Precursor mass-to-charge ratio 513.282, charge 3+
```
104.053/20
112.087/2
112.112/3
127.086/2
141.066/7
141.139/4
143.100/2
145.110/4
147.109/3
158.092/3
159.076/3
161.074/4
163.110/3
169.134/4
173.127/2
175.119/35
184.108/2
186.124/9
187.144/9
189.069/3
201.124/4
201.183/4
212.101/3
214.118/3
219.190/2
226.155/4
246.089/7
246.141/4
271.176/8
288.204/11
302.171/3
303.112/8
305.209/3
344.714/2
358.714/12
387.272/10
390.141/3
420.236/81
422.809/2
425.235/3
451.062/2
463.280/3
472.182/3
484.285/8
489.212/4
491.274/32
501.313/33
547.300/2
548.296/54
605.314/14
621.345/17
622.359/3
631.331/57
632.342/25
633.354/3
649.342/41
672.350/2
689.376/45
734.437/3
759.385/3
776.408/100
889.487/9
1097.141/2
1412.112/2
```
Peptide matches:
1. [+304.2054]-DAGTISGMNVLR | 0.99
Elemental formula: C57[13C]7H112N19[15N]O21S; Cleavages seen: 10 of 11; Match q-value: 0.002; Neutral mass: 1536.824 Da
Ion assignments:
```
104.053/20 (immonium M)
112.087/2 (immonium R-NH3)
112.112/3 (none)
127.086/2 (none)
141.066/7 (internal GT-H2O)
141.139/4 (none)
143.100/2 (none)
145.110/4 (none)
147.109/3 (none)
158.092/3 (y1-NH3)
159.076/3 (internal GT)
161.074/4 (internal GM-CO)
163.110/3 (none)
169.134/4 (none)
173.127/2 (internal IS-CO)
175.119/35 (y1)
184.108/2 (none)
186.124/9 (internal NV-CO)
187.144/9 (none)
189.069/3 (internal GM)
201.124/4 (internal IS)
201.183/4 (none)
212.101/3 (none)
214.118/3 (internal NV)
219.190/2 (none)
226.155/4 (none)
246.089/7 (internal MN)
246.141/4 (none)
271.176/8 (y2-NH3)
288.204/11 (y2)
302.171/3 (internal TIS)
303.112/8 (internal GMN)
305.209/3 (whole tag)
344.714/2 (none)
358.714/12 (none)
387.272/10 (y3)
390.141/3 (internal SGMN)
420.236/81 (b1)
422.809/2 (none)
425.235/3 (none)
451.062/2 (none)
463.280/3 (a2)
472.182/3 (none)
484.285/8 (y4-NH3)
489.212/4 (none)
491.274/32 (b2)
501.313/33 (y4)
547.300/2 (none)
548.296/54 (b3)
605.314/14 (none)
621.345/17 (a4)
622.359/3 (none)
631.331/57 (b4-H2O)
632.342/25 (none)
633.354/3 (none)
649.342/41 (b4)
672.350/2 (y6-NH3)
689.376/45 (y6)
734.437/3 (none)
759.385/3 (y7-NH3)
776.408/100 (y7)
889.487/9 (y8)
1097.141/2 (none)
1412.112/2 (none)
```

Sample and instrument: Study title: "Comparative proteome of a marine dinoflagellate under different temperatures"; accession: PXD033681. Sampled organism(s): Prorocentrum donghaiense. Sample conditions: material: cells; medium: K medium in filtered seawater (30 psu); itraq mix: 19, 22, 25 and 28 °C, two biological replicates each. The protease here was trypsin. Instrument used: Q Exactive. Fragmentation used: HCD.